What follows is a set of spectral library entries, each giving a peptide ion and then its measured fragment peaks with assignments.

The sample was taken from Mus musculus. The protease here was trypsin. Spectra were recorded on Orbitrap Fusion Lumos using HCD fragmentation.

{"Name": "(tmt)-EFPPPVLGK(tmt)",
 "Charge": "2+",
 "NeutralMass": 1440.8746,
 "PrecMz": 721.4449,
 "ms2": [[136.076,61],[158.092,41],[169.134,49],[171.149,51],[173.150,51],[175.119,95],[176.160,45],[178.199,109],[178.205,138],[188.160,46],[195.113,46,"internal PP"],[230.170,749,"intact tag"],[245.128,46,"internal FP"],[289.162,388],[294.181,50,"internal PPV"],[315.259,100],[331.218,302,"a1"],[343.254,169],[359.213,914,"b1"],[371.755,71,"y5^2+"],[376.276,202,"y1"],[391.234,72,"internal PPPV"],[404.189,47],[407.265,73,"internal PPVL"],[420.282,330,"y6^2+"],[433.297,318,"y2"],[468.808,108,"y7^2+"],[478.286,370,"a2"],[501.338,42],[504.319,75,"internal PPPVL"],[506.281,720,"b2"],[529.334,161],[546.382,353,"y3"],[559.345,61],[600.407,59],[603.334,285,"b3"],[628.402,149],[636.273,103],[645.450,78,"y4"],[667.856,251],[699.439,106],[707.311,51],[742.503,519,"y5"],[768.460,86],[778.482,56],[779.481,71],[781.492,41],[782.489,73],[832.416,41],[839.555,1000,"y6"],[868.512,43,"a6"],[891.529,59],[896.507,69,"b6"],[936.607,917,"y7"],[992.458,125],[1009.592,43,"b7"],[1046.549,61],[1083.675,184,"y8"],[1176.579,56],[1179.590,46],[1180.585,66],[1283.756,112],[1286.764,74],[1287.763,82]]}
Reliability: 99%

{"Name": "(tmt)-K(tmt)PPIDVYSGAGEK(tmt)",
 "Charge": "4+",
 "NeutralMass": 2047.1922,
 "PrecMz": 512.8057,
 "ms2": [[120.081,50],[136.076,260,"immonium Y"],[141.066,19],[145.060,19,"internal SG"],[159.076,26,"internal GE-CO"],[178.199,38],[178.205,61],[187.071,23,"internal GE"],[230.170,158,"intact tag"],[231.061,52],[233.092,20],[244.158,25,"y2-H2O^2+"],[294.218,49,"b1^2+"],[342.744,30,"b2^2+"],[376.276,409,"y1"],[400.276,23],[423.224,49,"internal PPID"],[433.298,61],[433.815,44],[447.813,43,"b4^2+"],[450.247,23],[456.326,18],[473.329,17],[487.308,28,"y2-H2O"],[488.255,27],[491.304,18],[496.279,33],[505.326,984],[505.828,1000],[540.863,35],[541.365,41],[544.329,31,"y3-H2O"],[551.294,21],[554.861,205,"b6^2+"],[555.362,272,"b6^2+ iso1"],[559.435,20,"a1"],[562.340,336,"y3"],[580.366,21],[581.369,36],[587.429,118,"b1"],[616.352,26,"y4-NH3"],[622.897,40],[633.378,64,"y4"],[636.393,57,"b7^2+"],[636.894,102],[670.904,25,"b8-H2O^2+"],[671.405,75],[679.909,26,"b8^2+"],[680.411,47],[690.400,68,"y5"],[695.394,34],[696.396,58],[699.414,33,"b9-H2O^2+"],[699.916,68],[708.418,33,"b9^2+"],[708.921,74],[766.348,19],[777.431,73,"y6"],[823.370,26],[852.517,24],[854.525,20],[855.527,28],[1009.645,20,"b5"],[1010.647,23,"b5 iso1"]]}
Reliability: 99%

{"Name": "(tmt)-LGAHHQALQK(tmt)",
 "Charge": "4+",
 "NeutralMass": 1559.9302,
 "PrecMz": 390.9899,
 "ms2": [[120.081,21],[136.076,19],[149.023,62],[155.081,13],[155.093,44],[157.126,17],[178.201,53],[200.103,14,"internal QA"],[230.170,236,"intact tag"],[243.665,20],[244.158,27,"y2-NH3^2+"],[248.114,15],[248.181,14],[249.098,18],[254.824,65],[266.125,96,"internal HQ"],[274.130,25],[275.125,13,"internal HH"],[282.503,13],[290.692,13],[291.835,20,"b6^3+"],[300.506,23],[302.125,15],[304.690,31,"b4^2+"],[315.259,28,"a1"],[319.152,24],[331.254,24],[337.162,20,"internal HQA"],[343.254,48,"b1"],[350.216,20],[351.224,37],[359.222,209],[359.249,16,"y1-NH3"],[364.214,13,"y7^3+"],[364.730,25],[372.727,31],[373.219,310,"b5^2+"],[375.273,14],[376.276,529,"y1"],[381.732,229],[386.260,17],[400.276,107,"b2"],[414.245,12],[417.303,25],[423.251,84],[428.243,40,"b6-H2O^2+"],[437.248,350,"b6^2+"],[443.318,87,"a3"],[450.256,36],[459.313,12],[463.762,15,"b7-H2O^2+"],[471.313,343,"b3"],[472.767,107,"b7^2+"],[486.324,36,"y2-H2O"],[487.308,372,"y2-NH3"],[488.339,39],[504.334,249,"y2"],[564.383,13],[580.377,338,"a4"],[607.371,13],[608.372,1000,"b4"],[617.418,19,"y3"],[717.437,29,"a5"],[745.431,107,"b5"]]}
Reliability: 99%

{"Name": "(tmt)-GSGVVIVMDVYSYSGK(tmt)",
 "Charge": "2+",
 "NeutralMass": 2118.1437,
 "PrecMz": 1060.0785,
 "ms2": [[120.081,67],[136.076,60,"immonium Y"],[178.203,298],[186.153,60],[209.103,62],[230.170,878,"intact tag"],[259.197,55,"a1"],[287.192,253,"b1"],[346.143,83,"internal VMD"],[346.229,80,"a2"],[358.266,180,"y1-H2O"],[374.224,94,"b2"],[376.276,374,"y1"],[386.260,286],[431.245,357,"b3"],[433.297,237,"y2"],[499.345,278],[502.319,516,"y3-H2O"],[520.330,336,"y3"],[523.344,106],[530.314,864,"b4"],[536.307,72],[584.434,57],[601.387,183,"a5"],[612.429,153],[629.382,1000,"b5"],[635.376,59],[669.450,167],[683.393,210,"y4"],[714.472,95,"a6"],[742.467,675,"b6"],[749.404,64],[764.418,51],[765.445,72],[770.425,309,"y5"],[841.535,399,"b7"],[865.498,110],[866.493,113],[897.560,72],[933.488,271,"y6"],[946.483,85],[972.575,100,"b8"],[973.577,106,"b8 iso1"],[1012.588,181],[1032.556,242,"y7"],[1051.579,89],[1087.603,482,"b9"],[1147.583,124,"y8"],[1148.586,148,"y8 iso1"],[1186.670,139,"b10"],[1223.668,52],[1278.624,179,"y9"],[1279.627,267,"y9 iso1"],[1350.739,96],[1377.693,139,"y10"],[1378.696,245],[1437.771,59],[1490.776,80,"y11"],[1491.779,190],[1508.797,75],[1590.845,133],[1962.038,63],[1963.044,108],[1965.039,103]]}
Reliability: 99%

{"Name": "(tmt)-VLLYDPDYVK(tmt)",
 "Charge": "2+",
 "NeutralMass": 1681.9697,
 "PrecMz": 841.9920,
 "ms2": [[120.081,36],[136.075,97,"immonium Y"],[138.055,46],[173.149,32],[175.119,21],[176.160,31],[178.203,234],[188.159,53],[204.086,25],[207.113,23],[213.087,59,"internal DP"],[230.170,811,"intact tag"],[235.107,20],[248.180,25],[251.102,38,"internal YD-CO"],[279.097,56,"internal YD"],[301.243,318,"a1"],[328.112,20,"internal DPD"],[328.254,35],[329.238,499,"b1"],[350.135,20],[376.150,89,"internal YDP"],[376.275,444,"y1"],[414.327,57,"a2"],[442.322,506,"b2"],[447.223,36],[473.326,18],[475.219,21,"internal PDYV"],[475.344,138,"y2"],[491.177,27,"internal YDPD"],[523.345,21],[527.411,58,"a3"],[555.406,365,"b3"],[568.797,20],[569.049,19],[621.322,22],[631.649,20],[638.406,423,"y3"],[655.148,38],[655.351,26],[655.550,32],[683.718,18],[690.475,47,"a4"],[693.359,33],[696.366,25],[718.467,115,"b4"],[735.497,27],[753.432,50,"y4"],[758.057,23],[758.728,25],[832.472,27,"y5-H2O"],[833.495,693,"b5"],[849.483,23],[850.485,1000,"y5"],[965.511,112,"y6"],[1045.573,179,"b7"],[1128.574,108,"y7"],[1180.640,29,"a8"],[1208.638,56,"b8"],[1241.655,67,"y8"],[1354.739,81,"y9"],[1524.849,27],[1525.841,68],[1528.856,23]]}
Reliability: 99%

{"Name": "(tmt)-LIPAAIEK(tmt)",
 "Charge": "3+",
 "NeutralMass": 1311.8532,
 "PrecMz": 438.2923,
 "ms2": [[120.081,13],[141.102,12,"internal PA-CO"],[157.134,68,"internal AI-CO"],[159.092,10],[169.097,31,"internal PA"],[173.150,23],[176.160,20],[178.200,61],[178.207,15],[181.097,24],[185.128,13,"internal AI"],[185.165,17],[186.153,15],[188.160,15],[199.108,11],[215.139,27],[230.170,398,"intact tag"],[237.168,19],[240.134,20,"internal PAA"],[244.157,24,"y2-H2O^2+"],[254.114,14],[255.150,14],[272.176,13],[277.199,15],[280.166,20],[307.202,12],[315.259,179,"a1"],[331.254,14],[342.271,25],[343.254,615,"b1"],[359.250,17,"y1-NH3"],[376.276,540,"y1"],[428.344,113,"a2"],[456.339,1000,"b2"],[463.308,42],[473.328,78],[487.308,114,"y2-H2O"],[505.318,710,"y2"],[509.401,23],[521.284,13],[525.311,17],[534.345,25],[553.391,64,"b3"],[596.433,111,"a4"],[605.382,19],[618.402,124,"y3"],[624.428,436,"b4"],[625.431,446],[634.367,12],[667.470,72,"a5"],[668.473,90],[689.439,40,"y4"],[695.465,153,"b5"],[696.468,208],[760.474,12,"y5"],[761.480,16]]}
Reliability: 99%